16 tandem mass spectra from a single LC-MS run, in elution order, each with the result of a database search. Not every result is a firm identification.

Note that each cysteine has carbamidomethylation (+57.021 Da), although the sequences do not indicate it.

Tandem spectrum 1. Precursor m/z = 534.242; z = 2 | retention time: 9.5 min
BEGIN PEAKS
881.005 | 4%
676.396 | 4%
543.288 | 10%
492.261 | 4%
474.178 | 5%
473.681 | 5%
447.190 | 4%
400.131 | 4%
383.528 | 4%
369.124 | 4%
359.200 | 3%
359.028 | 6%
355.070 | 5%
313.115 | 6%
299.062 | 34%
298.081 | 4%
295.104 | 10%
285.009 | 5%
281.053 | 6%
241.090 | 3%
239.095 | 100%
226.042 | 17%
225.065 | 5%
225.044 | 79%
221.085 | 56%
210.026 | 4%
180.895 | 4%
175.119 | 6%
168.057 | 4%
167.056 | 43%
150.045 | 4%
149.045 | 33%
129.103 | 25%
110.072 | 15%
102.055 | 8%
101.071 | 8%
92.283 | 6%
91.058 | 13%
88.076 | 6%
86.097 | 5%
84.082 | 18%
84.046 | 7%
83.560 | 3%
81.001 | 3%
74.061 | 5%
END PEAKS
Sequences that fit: unknown

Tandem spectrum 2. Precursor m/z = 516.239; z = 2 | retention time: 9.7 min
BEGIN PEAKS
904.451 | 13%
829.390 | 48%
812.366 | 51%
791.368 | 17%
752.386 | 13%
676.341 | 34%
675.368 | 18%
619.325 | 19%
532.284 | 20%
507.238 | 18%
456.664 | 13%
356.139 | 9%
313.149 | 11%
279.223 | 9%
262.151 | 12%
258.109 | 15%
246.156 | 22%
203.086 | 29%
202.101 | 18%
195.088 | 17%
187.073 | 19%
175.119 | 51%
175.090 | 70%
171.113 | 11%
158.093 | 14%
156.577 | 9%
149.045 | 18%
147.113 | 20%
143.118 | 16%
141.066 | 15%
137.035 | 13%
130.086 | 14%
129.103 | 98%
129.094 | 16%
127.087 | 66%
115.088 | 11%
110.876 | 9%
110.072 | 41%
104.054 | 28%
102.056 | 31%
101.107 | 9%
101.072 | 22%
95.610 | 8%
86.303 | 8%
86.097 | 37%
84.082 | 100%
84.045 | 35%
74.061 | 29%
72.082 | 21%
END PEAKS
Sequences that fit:
- AMH[Oxidation]GSSAQAR - low
- AM[Oxidation]HGSSAQAR - very low
Ion assignments for the leading candidate:
BEGIN PEAKS
904.451 | 13% (none)
829.390 | 48% (y8)
812.366 | 51% (y8-NH3)
791.368 | 17% (none)
752.386 | 13% (none)
676.341 | 34% (y7)
675.368 | 18% (none)
619.325 | 19% (y6)
532.284 | 20% (y5)
507.238 | 18% (p-H2O^2+)
456.664 | 13% (none)
356.139 | 9% (b3)
313.149 | 11% (none)
279.223 | 9% (none)
262.151 | 12% (none)
258.109 | 15% (none)
246.156 | 22% (y2)
203.086 | 29% (b2)
202.101 | 18% (none)
195.088 | 17% (none)
187.073 | 19% (none)
175.119 | 51% (y1)
175.090 | 70% (a2)
171.113 | 11% (none)
158.093 | 14% (y1-NH3)
156.577 | 9% (none)
149.045 | 18% (none)
147.113 | 20% (none)
143.118 | 16% (none)
141.066 | 15% (none)
137.035 | 13% (none)
130.086 | 14% (none)
129.103 | 98% (none)
129.094 | 16% (none)
127.087 | 66% (none)
115.088 | 11% (none)
110.876 | 9% (none)
110.072 | 41% (imm(H))
104.054 | 28% (imm(M))
102.056 | 31% (none)
101.107 | 9% (none)
101.072 | 22% (imm(Q))
95.610 | 8% (none)
86.303 | 8% (none)
86.097 | 37% (none)
84.082 | 100% (none)
84.045 | 35% (imm(Q-NH3))
74.061 | 29% (none)
72.082 | 21% (none)
END PEAKS

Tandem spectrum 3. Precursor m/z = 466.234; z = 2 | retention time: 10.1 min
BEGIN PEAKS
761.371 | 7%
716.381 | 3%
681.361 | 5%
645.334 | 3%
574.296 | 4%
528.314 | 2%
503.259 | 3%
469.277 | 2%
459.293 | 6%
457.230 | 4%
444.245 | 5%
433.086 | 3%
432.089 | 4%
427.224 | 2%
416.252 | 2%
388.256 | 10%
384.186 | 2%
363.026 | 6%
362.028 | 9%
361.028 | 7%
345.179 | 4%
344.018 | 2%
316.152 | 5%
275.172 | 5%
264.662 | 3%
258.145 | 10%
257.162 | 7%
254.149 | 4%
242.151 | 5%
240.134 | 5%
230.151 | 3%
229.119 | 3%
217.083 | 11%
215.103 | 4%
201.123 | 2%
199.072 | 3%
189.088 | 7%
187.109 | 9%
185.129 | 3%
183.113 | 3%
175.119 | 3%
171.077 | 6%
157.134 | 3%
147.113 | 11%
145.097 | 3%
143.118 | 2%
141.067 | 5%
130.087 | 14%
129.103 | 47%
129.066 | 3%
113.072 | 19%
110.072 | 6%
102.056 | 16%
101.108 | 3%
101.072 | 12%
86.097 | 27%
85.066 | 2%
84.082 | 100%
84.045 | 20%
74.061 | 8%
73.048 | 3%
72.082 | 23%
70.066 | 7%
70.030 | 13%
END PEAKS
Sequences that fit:
- QSAAAAAGER - moderate
Ion assignments:
BEGIN PEAKS
761.371 | 7% (none)
716.381 | 3% (none)
681.361 | 5% (none)
645.334 | 3% (y7)
574.296 | 4% (y6)
528.314 | 2% (none)
503.259 | 3% (y5)
469.277 | 2% (none)
459.293 | 6% (none)
457.230 | 4% (p-H2O^2+)
444.245 | 5% (none)
433.086 | 3% (none)
432.089 | 4% (none)
427.224 | 2% (none)
416.252 | 2% (none)
388.256 | 10% (none)
384.186 | 2% (none)
363.026 | 6% (none)
362.028 | 9% (none)
361.028 | 7% (none)
345.179 | 4% (none)
344.018 | 2% (none)
316.152 | 5% (none)
275.172 | 5% (none)
264.662 | 3% (none)
258.145 | 10% (none)
257.162 | 7% (none)
254.149 | 4% (none)
242.151 | 5% (none)
240.134 | 5% (none)
230.151 | 3% (none)
229.119 | 3% (none)
217.083 | 11% (none)
215.103 | 4% (none)
201.123 | 2% (none)
199.072 | 3% (b2-NH3)
189.088 | 7% (none)
187.109 | 9% (none)
185.129 | 3% (none)
183.113 | 3% (none)
175.119 | 3% (y1)
171.077 | 6% (none)
157.134 | 3% (none)
147.113 | 11% (none)
145.097 | 3% (none)
143.118 | 2% (none)
141.067 | 5% (none)
130.087 | 14% (none)
129.103 | 47% (none)
129.066 | 3% (none)
113.072 | 19% (none)
110.072 | 6% (none)
102.056 | 16% (imm(E))
101.108 | 3% (none)
101.072 | 12% (a1)
86.097 | 27% (none)
85.066 | 2% (none)
84.082 | 100% (none)
84.045 | 20% (imm(E-H2O))
74.061 | 8% (none)
73.048 | 3% (none)
72.082 | 23% (none)
70.066 | 7% (none)
70.030 | 13% (none)
END PEAKS

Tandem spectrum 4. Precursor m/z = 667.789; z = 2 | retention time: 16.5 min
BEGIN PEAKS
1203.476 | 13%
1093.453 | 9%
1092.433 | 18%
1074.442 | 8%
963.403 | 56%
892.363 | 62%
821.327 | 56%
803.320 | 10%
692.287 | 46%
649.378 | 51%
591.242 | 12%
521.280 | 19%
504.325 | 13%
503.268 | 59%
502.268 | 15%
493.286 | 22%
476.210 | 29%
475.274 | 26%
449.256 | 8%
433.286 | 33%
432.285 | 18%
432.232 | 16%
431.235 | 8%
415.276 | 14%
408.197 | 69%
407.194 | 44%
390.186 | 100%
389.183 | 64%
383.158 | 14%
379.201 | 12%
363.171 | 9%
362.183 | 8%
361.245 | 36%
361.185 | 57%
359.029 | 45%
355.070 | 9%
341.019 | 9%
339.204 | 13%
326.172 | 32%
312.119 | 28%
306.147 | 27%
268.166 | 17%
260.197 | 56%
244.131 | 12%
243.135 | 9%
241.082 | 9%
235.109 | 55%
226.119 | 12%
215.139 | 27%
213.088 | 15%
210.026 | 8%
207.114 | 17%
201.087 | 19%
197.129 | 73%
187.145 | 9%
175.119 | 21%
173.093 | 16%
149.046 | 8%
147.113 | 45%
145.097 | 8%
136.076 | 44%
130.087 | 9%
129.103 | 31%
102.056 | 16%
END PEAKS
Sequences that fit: no confident match

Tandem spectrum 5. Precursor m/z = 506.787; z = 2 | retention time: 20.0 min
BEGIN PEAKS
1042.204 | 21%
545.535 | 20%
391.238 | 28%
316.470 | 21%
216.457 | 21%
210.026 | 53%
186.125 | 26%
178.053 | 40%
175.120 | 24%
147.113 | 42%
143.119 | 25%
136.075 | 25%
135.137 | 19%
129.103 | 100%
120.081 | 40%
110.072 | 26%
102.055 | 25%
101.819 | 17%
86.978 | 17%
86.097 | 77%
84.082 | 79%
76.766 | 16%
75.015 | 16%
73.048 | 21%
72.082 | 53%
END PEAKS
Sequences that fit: unassigned

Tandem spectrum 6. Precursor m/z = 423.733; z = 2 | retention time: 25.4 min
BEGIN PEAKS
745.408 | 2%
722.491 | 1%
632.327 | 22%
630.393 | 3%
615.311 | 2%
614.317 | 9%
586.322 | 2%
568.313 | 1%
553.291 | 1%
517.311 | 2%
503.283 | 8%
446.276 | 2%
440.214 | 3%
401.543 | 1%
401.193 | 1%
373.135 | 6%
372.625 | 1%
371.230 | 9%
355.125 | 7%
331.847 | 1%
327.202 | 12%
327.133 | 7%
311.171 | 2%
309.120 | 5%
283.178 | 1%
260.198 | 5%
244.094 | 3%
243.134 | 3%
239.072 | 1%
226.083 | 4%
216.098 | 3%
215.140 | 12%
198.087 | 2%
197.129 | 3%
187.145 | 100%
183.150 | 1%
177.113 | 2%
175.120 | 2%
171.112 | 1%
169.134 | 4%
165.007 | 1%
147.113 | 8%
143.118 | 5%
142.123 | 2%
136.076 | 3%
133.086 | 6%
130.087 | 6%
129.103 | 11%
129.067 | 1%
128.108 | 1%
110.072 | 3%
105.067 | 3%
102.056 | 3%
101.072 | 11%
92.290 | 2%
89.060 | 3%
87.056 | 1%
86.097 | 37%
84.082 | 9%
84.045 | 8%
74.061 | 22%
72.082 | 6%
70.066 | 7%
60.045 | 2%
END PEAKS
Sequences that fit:
- TIETSPAK - low
Ion assignments:
BEGIN PEAKS
745.408 | 2% (y7)
722.491 | 1% (none)
632.327 | 22% (y6)
630.393 | 3% (none)
615.311 | 2% (none)
614.317 | 9% (y6-H2O)
586.322 | 2% (none)
568.313 | 1% (none)
553.291 | 1% (none)
517.311 | 2% (none)
503.283 | 8% (y5)
446.276 | 2% (none)
440.214 | 3% (none)
401.543 | 1% (none)
401.193 | 1% (none)
373.135 | 6% (none)
372.625 | 1% (none)
371.230 | 9% (none)
355.125 | 7% (none)
331.847 | 1% (none)
327.202 | 12% (none)
327.133 | 7% (none)
311.171 | 2% (none)
309.120 | 5% (none)
283.178 | 1% (none)
260.198 | 5% (none)
244.094 | 3% (none)
243.134 | 3% (internal IE)
239.072 | 1% (none)
226.083 | 4% (none)
216.098 | 3% (none)
215.140 | 12% (b2)
198.087 | 2% (none)
197.129 | 3% (b2-H2O)
187.145 | 100% (a2)
183.150 | 1% (none)
177.113 | 2% (none)
175.120 | 2% (none)
171.112 | 1% (none)
169.134 | 4% (none)
165.007 | 1% (none)
147.113 | 8% (y1)
143.118 | 5% (none)
142.123 | 2% (none)
136.076 | 3% (none)
133.086 | 6% (none)
130.087 | 6% (y1-NH3)
129.103 | 11% (y1-H2O)
129.067 | 1% (none)
128.108 | 1% (none)
110.072 | 3% (none)
105.067 | 3% (none)
102.056 | 3% (imm(E))
101.072 | 11% (none)
92.290 | 2% (none)
89.060 | 3% (none)
87.056 | 1% (none)
86.097 | 37% (imm(L/I))
84.082 | 9% (imm(K-NH3))
84.045 | 8% (imm(E-H2O))
74.061 | 22% (a1)
72.082 | 6% (none)
70.066 | 7% (imm(P))
60.045 | 2% (imm(S))
END PEAKS

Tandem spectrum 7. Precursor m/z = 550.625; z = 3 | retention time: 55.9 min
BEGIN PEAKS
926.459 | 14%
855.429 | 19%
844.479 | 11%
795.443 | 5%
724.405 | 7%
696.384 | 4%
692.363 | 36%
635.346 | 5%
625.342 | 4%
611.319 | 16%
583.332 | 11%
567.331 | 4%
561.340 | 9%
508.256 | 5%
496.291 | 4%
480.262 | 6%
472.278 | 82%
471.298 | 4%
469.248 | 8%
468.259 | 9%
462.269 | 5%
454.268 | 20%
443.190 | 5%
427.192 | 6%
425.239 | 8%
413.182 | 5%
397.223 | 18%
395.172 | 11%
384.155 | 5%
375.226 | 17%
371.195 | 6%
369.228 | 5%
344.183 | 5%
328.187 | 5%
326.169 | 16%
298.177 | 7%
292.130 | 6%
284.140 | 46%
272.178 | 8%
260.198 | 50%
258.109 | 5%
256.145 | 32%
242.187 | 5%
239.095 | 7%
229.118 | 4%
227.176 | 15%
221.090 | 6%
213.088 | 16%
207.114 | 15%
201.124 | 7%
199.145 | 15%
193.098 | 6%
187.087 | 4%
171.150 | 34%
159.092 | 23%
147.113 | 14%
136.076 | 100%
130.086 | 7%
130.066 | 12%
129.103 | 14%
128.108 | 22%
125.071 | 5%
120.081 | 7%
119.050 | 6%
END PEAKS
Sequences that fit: no reliable match
Some peaks fit a peptide that may have been co-isolated: VVEPWIAYGYPNLK [z=3] - y1 147.113, b2 199.145, y2 260.198, b3 328.187, b4 425.239, b5 611.319, b6 724.405, b7 795.443

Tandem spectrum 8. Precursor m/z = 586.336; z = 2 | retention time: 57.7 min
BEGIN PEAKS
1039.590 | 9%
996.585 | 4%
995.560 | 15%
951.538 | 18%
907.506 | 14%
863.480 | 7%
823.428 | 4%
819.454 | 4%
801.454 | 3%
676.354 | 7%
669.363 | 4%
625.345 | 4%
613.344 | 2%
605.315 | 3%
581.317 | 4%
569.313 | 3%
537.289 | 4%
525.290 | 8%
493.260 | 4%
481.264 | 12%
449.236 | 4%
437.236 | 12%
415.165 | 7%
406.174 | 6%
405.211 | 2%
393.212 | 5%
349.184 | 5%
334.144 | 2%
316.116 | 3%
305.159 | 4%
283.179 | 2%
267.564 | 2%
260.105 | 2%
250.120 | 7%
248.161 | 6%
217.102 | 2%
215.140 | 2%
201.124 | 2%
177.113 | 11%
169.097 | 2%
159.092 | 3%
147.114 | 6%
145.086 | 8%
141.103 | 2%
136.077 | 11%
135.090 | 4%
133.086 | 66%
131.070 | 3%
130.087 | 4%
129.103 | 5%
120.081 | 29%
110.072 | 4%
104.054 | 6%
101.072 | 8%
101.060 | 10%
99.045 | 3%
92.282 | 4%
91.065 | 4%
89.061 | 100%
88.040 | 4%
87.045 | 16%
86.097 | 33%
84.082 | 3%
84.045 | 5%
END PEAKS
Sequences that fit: no peptide assigned

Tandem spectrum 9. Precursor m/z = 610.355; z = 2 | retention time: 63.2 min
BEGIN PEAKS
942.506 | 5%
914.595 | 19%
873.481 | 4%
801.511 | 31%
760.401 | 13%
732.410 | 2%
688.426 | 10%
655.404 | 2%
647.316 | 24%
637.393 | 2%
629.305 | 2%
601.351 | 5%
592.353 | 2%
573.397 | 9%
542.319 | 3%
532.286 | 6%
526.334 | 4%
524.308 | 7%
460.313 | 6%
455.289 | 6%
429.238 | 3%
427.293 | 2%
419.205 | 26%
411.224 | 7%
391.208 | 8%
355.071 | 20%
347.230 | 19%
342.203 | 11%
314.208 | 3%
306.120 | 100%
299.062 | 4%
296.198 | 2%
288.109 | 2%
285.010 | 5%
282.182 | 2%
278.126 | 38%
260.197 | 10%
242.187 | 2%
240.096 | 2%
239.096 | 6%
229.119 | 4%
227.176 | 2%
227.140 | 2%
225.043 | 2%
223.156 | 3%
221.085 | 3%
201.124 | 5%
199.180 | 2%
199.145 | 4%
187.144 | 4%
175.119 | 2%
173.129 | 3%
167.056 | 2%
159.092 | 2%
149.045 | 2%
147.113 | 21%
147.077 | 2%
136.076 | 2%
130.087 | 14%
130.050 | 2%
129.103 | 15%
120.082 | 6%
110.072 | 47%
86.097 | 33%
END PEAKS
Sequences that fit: not identified

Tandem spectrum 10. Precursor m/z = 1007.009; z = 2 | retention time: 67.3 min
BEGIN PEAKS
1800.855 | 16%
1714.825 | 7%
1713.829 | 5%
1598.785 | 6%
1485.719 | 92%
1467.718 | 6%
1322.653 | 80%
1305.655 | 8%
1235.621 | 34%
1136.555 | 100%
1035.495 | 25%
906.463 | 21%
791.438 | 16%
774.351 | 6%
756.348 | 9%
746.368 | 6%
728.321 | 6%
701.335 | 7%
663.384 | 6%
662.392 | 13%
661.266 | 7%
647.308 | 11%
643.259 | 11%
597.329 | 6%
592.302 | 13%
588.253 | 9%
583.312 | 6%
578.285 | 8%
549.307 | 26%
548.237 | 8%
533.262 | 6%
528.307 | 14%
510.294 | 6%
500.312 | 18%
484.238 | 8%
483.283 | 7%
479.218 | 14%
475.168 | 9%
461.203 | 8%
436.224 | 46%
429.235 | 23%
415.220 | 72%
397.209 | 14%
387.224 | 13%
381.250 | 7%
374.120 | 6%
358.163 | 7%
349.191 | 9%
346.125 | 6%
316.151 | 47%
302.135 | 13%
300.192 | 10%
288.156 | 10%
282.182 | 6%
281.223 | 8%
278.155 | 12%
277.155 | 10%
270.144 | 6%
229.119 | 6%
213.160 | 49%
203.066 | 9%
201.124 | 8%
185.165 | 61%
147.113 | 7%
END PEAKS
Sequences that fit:
- VLSDTAGTTIGTSPYSDSLK - very low
Ion assignments:
BEGIN PEAKS
1800.855 | 16% (y18)
1714.825 | 7% (y17 iso1)
1713.829 | 5% (y17)
1598.785 | 6% (y16)
1485.719 | 92% (none)
1467.718 | 6% (none)
1322.653 | 80% (none)
1305.655 | 8% (none)
1235.621 | 34% (none)
1136.555 | 100% (none)
1035.495 | 25% (none)
906.463 | 21% (none)
791.438 | 16% (none)
774.351 | 6% (none)
756.348 | 9% (none)
746.368 | 6% (none)
728.321 | 6% (none)
701.335 | 7% (none)
663.384 | 6% (none)
662.392 | 13% (none)
661.266 | 7% (none)
647.308 | 11% (none)
643.259 | 11% (none)
597.329 | 6% (none)
592.302 | 13% (none)
588.253 | 9% (none)
583.312 | 6% (none)
578.285 | 8% (none)
549.307 | 26% (none)
548.237 | 8% (none)
533.262 | 6% (none)
528.307 | 14% (none)
510.294 | 6% (none)
500.312 | 18% (none)
484.238 | 8% (none)
483.283 | 7% (none)
479.218 | 14% (none)
475.168 | 9% (none)
461.203 | 8% (none)
436.224 | 46% (none)
429.235 | 23% (none)
415.220 | 72% (b4)
397.209 | 14% (b4-H2O)
387.224 | 13% (a4)
381.250 | 7% (none)
374.120 | 6% (none)
358.163 | 7% (none)
349.191 | 9% (none)
346.125 | 6% (none)
316.151 | 47% (internal LSD)
302.135 | 13% (none)
300.192 | 10% (b3)
288.156 | 10% (none)
282.182 | 6% (b3-H2O)
281.223 | 8% (none)
278.155 | 12% (none)
277.155 | 10% (none)
270.144 | 6% (none)
229.119 | 6% (none)
213.160 | 49% (b2)
203.066 | 9% (none)
201.124 | 8% (none)
185.165 | 61% (a2)
147.113 | 7% (y1)
END PEAKS

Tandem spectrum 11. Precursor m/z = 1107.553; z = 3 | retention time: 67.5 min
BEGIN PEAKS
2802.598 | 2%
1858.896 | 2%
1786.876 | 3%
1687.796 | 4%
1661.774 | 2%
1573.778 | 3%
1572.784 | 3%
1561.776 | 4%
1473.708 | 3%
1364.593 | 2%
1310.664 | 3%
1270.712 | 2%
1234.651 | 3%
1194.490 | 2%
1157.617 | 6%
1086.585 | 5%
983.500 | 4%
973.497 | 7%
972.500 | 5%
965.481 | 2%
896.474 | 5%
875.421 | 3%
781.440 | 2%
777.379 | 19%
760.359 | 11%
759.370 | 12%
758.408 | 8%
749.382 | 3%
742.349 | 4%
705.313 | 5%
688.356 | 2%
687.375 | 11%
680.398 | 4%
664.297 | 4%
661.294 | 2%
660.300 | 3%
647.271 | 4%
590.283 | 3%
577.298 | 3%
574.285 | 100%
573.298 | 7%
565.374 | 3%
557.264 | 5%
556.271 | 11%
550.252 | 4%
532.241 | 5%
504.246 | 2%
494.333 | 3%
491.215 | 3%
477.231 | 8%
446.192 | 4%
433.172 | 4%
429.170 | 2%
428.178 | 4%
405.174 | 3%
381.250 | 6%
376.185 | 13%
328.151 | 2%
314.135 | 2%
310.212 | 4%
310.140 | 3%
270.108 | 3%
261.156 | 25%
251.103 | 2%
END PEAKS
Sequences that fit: none found
Some peaks fit a peptide that may have been co-isolated: EASYVNIPVIALADTDSPTEYVDVAIPTNNK [z=3] - y2 261.156, b5 550.252, y5 573.298, b6 664.297, b7 777.379, b9 973.497, b10 1086.585, b11 1157.617, b12 1270.712

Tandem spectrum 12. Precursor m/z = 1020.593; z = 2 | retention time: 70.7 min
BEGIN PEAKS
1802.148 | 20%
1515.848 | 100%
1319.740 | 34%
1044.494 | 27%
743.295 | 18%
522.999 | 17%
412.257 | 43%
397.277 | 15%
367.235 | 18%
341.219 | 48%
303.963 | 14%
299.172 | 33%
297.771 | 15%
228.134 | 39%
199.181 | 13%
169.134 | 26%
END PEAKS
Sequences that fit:
- LLNLAPVGGAEFDTVALVLK - low
Ion assignments:
BEGIN PEAKS
1802.148 | 20% (none)
1515.848 | 100% (y15)
1319.740 | 34% (y13)
1044.494 | 27% (none)
743.295 | 18% (none)
522.999 | 17% (none)
412.257 | 43% (internal LNLA)
397.277 | 15% (none)
367.235 | 18% (none)
341.219 | 48% (b3)
303.963 | 14% (none)
299.172 | 33% (internal NLA)
297.771 | 15% (none)
228.134 | 39% (internal LN)
199.181 | 13% (a2)
169.134 | 26% (none)
END PEAKS

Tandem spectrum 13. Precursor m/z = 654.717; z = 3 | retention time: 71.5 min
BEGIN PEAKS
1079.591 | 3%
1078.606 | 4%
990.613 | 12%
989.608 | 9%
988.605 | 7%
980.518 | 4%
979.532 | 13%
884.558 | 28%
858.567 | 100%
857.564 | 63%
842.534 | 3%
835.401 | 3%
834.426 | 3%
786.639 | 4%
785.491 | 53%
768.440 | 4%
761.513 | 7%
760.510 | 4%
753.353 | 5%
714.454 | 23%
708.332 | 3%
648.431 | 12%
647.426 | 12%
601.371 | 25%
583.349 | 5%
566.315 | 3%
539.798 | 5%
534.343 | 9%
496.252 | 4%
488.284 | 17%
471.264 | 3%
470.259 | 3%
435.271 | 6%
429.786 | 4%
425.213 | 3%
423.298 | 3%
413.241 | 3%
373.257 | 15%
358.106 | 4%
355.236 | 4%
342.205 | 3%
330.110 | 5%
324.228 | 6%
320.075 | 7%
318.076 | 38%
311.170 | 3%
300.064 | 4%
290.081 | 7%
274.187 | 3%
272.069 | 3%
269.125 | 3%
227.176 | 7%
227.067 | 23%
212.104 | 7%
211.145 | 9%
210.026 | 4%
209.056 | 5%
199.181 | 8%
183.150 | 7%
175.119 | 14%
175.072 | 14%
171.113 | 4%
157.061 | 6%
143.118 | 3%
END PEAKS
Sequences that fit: unassigned

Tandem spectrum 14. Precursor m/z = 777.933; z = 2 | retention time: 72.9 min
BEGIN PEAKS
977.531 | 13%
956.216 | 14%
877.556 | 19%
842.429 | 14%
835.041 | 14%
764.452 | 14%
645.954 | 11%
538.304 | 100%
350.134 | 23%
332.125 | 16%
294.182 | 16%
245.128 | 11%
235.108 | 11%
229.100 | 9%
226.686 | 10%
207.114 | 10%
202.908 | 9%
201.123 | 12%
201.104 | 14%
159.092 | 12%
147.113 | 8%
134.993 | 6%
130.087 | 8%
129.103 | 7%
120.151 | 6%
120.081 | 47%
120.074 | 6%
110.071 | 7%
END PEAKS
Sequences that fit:
- FSDLNTLIIPFFK - very high
Ion assignments:
BEGIN PEAKS
977.531 | 13% (none)
956.216 | 14% (none)
877.556 | 19% (y7)
842.429 | 14% (none)
835.041 | 14% (none)
764.452 | 14% (none)
645.954 | 11% (none)
538.304 | 100% (y4)
350.134 | 23% (b3)
332.125 | 16% (b3-H2O)
294.182 | 16% (y2)
245.128 | 11% (internal PF)
235.108 | 11% (b2)
229.100 | 9% (none)
226.686 | 10% (none)
207.114 | 10% (a2)
202.908 | 9% (none)
201.123 | 12% (none)
201.104 | 14% (none)
159.092 | 12% (none)
147.113 | 8% (y1)
134.993 | 6% (none)
130.087 | 8% (y1-NH3)
129.103 | 7% (y1-H2O)
120.151 | 6% (none)
120.081 | 47% (imm(F))
120.074 | 6% (none)
110.071 | 7% (none)
END PEAKS

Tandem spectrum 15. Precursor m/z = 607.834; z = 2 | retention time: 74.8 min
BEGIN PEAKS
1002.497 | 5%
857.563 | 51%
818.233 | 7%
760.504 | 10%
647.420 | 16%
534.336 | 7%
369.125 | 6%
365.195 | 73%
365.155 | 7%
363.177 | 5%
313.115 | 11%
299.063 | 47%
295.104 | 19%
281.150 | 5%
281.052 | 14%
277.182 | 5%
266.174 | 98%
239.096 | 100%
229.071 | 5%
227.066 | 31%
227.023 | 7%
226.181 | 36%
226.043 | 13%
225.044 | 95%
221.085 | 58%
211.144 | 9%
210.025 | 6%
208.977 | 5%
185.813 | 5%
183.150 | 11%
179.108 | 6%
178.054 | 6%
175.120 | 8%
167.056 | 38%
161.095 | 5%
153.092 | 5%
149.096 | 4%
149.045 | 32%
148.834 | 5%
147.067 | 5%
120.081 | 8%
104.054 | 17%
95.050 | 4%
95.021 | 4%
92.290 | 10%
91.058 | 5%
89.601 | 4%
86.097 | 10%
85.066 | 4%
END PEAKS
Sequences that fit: unassigned

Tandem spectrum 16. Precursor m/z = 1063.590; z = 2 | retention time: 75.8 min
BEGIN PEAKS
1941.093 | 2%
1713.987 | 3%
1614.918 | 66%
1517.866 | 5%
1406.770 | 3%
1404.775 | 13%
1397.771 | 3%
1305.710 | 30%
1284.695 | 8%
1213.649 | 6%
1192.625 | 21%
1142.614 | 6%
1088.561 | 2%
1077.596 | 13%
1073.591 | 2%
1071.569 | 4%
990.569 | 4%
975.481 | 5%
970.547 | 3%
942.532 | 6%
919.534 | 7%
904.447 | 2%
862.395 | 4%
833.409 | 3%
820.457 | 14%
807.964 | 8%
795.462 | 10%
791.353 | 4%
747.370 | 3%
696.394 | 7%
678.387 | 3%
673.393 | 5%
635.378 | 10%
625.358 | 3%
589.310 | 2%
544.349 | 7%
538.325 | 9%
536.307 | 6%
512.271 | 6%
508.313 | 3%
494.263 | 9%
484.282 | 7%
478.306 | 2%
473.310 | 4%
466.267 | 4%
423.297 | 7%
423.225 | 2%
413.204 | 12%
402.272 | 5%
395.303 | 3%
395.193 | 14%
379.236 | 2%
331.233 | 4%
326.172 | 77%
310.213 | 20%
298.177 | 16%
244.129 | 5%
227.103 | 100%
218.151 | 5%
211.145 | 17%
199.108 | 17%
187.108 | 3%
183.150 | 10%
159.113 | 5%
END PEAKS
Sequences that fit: not identified

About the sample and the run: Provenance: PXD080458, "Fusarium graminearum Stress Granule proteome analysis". The sample was taken from Fusarium graminearum. The sample: extract: stress granule-enriched fraction. Protein cleavage by trypsin. Run on Q Exactive.